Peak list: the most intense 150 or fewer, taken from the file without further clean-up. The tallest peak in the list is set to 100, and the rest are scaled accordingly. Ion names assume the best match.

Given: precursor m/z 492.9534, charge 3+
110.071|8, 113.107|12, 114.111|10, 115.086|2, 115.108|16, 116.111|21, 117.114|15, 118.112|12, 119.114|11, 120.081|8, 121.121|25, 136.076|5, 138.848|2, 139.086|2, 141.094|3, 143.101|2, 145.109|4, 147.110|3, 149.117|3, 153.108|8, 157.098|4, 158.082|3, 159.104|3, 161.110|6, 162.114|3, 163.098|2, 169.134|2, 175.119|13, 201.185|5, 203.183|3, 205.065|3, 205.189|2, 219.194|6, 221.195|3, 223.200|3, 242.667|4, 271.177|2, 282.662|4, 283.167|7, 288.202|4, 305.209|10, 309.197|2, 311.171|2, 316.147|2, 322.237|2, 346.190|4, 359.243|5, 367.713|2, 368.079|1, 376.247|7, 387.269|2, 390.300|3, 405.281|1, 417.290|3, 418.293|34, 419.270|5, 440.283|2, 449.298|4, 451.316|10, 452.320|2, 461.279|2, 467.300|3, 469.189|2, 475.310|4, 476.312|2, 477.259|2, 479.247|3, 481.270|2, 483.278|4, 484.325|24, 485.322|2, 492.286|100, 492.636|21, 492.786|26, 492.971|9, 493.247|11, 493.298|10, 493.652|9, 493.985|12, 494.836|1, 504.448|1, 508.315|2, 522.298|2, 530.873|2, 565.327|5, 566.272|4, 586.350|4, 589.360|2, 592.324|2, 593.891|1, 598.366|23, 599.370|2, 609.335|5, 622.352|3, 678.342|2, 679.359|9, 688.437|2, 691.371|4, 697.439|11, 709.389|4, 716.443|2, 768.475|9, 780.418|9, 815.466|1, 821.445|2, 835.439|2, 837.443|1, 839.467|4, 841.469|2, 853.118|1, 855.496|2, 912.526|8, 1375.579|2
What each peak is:
y1 +R	175.119
y2 +L	288.202
y3 +V	387.269
y4 +P	484.325
y4++	242.667
y5 +N	598.366
y6 +V	697.439
y7 +A	768.475
y8 +S	855.496
y9 +G	912.526
b1 +(itraq8)-L	418.293
b2 +M(ox)	565.327
b3 +G	622.352
b4 +S	709.389
b5 +A	780.418
y2-NH3	271.177
y4-NH3	467.300
b4-H2O	691.371
a1	390.300
internal-M(ox)G	205.065
internal-VNP	311.171
reporter ion	113.107
reporter ion	114.111
reporter ion	115.108
reporter ion	116.111
reporter ion	117.114
reporter ion	118.112
reporter ion	119.114
reporter ion	121.121
y5 13C	599.370
Candidates, best first:
- (itraq8)-LM(ox)GSAVNPVLR (confidence 99%)
Mods: an iTRAQ 8-plex tag on the N-terminus and oxidation on M2; Chemical formula: C57[13C]7H113N18[15N]O18S; Calculated monoisotopic mass: 1475.8437 Da; Precursor mass error: -3.6 ppm; Share of listed intensity explained: 40%; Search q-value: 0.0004; Protein: Isocitrate dehydrogenase (NADP(+)) (PHATRDRAFT_45017, B7FVA8); Position in protein: 199-209; Taxon: Phaeodactylum tricornutum; Neutral mass: 1475.838 Da

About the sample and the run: Taxon: Phaeodactylum tricornutum. The diatom Phaeodactylum tricornutum was grown under varying iron levels over a diel cycle, or under short-term nitrogen changes with different nitrogen sources. The proteome and phosphoproteome were profiled with iTRAQ labelling to find phosphorylation changes tied to nutrient status. Conditions of this sample: material: cells. The peptides result from digestion with trypsin. Which instrument? LTQ Orbitrap Velos.